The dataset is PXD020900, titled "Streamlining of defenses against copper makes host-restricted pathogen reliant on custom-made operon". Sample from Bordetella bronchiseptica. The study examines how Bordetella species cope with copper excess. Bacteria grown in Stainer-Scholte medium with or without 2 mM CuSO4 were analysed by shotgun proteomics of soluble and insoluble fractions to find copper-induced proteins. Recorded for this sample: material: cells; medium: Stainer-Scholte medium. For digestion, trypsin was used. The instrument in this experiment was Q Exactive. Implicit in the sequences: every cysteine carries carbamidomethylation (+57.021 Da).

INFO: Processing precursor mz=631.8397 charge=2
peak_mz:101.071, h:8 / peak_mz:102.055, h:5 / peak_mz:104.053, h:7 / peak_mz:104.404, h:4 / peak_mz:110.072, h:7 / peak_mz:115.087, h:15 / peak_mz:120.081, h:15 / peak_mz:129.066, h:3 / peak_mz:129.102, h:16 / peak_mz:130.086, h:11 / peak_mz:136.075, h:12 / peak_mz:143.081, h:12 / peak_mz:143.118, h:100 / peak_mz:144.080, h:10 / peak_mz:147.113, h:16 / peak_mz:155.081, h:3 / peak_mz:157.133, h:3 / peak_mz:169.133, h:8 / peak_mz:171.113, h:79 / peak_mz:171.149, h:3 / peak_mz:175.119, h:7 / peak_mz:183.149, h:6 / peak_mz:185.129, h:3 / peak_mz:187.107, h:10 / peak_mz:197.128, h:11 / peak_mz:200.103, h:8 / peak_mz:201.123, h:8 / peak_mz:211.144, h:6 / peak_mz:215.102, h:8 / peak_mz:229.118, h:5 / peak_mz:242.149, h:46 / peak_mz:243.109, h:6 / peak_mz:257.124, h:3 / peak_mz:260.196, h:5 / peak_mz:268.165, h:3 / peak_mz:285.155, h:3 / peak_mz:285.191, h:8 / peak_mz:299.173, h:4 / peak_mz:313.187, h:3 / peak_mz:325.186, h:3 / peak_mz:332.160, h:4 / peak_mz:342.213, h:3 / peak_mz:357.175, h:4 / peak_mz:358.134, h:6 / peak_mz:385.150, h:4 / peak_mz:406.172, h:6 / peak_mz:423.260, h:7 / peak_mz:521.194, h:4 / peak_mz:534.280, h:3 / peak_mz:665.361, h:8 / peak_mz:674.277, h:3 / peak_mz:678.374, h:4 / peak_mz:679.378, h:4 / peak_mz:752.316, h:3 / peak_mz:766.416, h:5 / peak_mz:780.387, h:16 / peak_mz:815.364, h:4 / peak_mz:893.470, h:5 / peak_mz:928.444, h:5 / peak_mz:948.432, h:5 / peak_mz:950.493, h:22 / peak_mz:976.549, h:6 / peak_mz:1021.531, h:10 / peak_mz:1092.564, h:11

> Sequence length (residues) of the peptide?
Peptide length = 12 residues.

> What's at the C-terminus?
Lysine (K)

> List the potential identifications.
GIAAGLDNQYLK (99%)

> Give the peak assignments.
  101.071 immonium Q
  115.087 internal AA-CO
  129.066 internal AG
  129.102 y1-H2O
  130.086 y1-NH3
  136.075 immonium Y
  143.081 internal AA
  143.118 a2
  147.113 y1
  157.133 internal IA-CO
  171.113 b2
  185.129 internal IA
  200.103 internal AAG
  201.123 internal LD-CO
  229.118 internal LD
  242.149 b3
  243.109 internal NQ
  260.196 y2
  285.191 a4
  313.187 b4
  357.175 internal AGLD
  358.134 internal DNQ
  406.172 internal NQY
  423.260 y3
  521.194 internal DNQY
  665.361 y5
  780.387 y6
  893.470 y7
  950.493 y8
  1021.531 y9
  1092.564 y10

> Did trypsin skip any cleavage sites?
No.

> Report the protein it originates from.
Azurin (BB3856, P0A321), residues 84 to 95.